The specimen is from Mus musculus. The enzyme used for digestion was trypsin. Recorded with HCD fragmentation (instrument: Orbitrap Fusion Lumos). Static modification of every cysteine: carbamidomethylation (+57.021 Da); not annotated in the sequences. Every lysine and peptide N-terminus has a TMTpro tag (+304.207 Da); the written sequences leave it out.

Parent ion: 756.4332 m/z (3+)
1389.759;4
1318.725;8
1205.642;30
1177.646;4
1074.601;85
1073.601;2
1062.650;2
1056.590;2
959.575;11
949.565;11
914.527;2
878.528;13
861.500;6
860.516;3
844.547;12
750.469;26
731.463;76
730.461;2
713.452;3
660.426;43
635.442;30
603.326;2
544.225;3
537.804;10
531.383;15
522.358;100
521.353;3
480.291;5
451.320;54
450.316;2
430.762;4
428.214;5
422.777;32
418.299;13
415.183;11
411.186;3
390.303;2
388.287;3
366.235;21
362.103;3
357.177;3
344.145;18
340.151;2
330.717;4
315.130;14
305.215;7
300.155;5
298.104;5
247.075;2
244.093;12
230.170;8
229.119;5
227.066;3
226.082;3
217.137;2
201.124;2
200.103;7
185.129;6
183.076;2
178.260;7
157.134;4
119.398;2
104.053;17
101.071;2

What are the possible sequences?
LLEALDDMLAQDIAK
Certainty: 99%
Close rivals: nothing close

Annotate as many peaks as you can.
451.32 -> y1; 522.36 -> y2; 635.44 -> y3; 750.47 -> y4; 878.53 -> y5; 949.57 -> y6; 1062.65 -> y7; 418.30 -> b1; 531.38 -> b2; 660.43 -> b3; 731.46 -> b4; 844.55 -> b5; 959.58 -> b6; 1074.60 -> b7; 1205.64 -> b8; 1318.73 -> b9; 1389.76 -> b10; 860.52 -> y5-18; 861.50 -> y5-17; 430.76 -> y5-18^2; 713.45 -> b4-18; 1056.59 -> b7-18; 390.30 -> a1; 1177.65 -> a8; 157.13 -> int(AL-28); 185.13 -> int(AL); 200.10 -> int(AQ); 201.12 -> int(LD-28); 229.12 -> int(LD); 244.09 -> int(QD); 247.08 -> int(DM); 300.16 -> int(ALD); 315.13 -> int(AQD); 344.15 -> int(LDD); 357.18 -> int(QDI); 362.10 -> int(DDM); 415.18 -> int(ALDD); 428.21 -> int(LAQD); 101.07 -> imm(Q); 104.05 -> imm(M); 305.22 -> tag ion

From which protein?
EH domain-containing protein 2 (Ehd2, Q8BH64), residues 378 to 392.